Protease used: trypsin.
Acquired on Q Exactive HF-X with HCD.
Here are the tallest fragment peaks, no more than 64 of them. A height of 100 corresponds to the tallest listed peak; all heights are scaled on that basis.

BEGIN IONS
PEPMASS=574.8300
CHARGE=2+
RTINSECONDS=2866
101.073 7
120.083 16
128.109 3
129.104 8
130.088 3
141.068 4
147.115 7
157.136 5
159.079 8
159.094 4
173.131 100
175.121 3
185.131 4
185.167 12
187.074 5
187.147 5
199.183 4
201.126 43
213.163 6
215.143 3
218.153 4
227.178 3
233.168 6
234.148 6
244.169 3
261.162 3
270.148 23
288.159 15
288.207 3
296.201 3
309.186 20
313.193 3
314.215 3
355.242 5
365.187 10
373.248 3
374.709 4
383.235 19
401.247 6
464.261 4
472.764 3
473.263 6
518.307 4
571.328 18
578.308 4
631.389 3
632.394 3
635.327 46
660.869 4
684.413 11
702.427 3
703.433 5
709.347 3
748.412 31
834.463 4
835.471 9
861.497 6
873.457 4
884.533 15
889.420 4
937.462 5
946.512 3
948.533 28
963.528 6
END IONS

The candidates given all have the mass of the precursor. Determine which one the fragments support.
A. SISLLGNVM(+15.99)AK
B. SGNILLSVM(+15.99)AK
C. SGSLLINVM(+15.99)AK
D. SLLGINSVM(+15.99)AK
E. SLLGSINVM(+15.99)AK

Result: A, SISLLGNVM(+15.99)AK.

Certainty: high
Peak labels:
147.115  y1
218.153  y2
365.187  y3
464.261  y4
578.308  y5
635.327  y6
748.412  y7
374.709  y7^2
861.497  y8
948.533  y9
201.126  b2
288.159  b3
401.247  b4
129.104  y1-18
130.088  y1-17
571.328  y6-64
684.413  y7-64
884.533  y9-64
270.148  b3-18
383.235  b4-18
173.131  a2
373.248  a4
199.183  internal LL-28
227.178  internal LL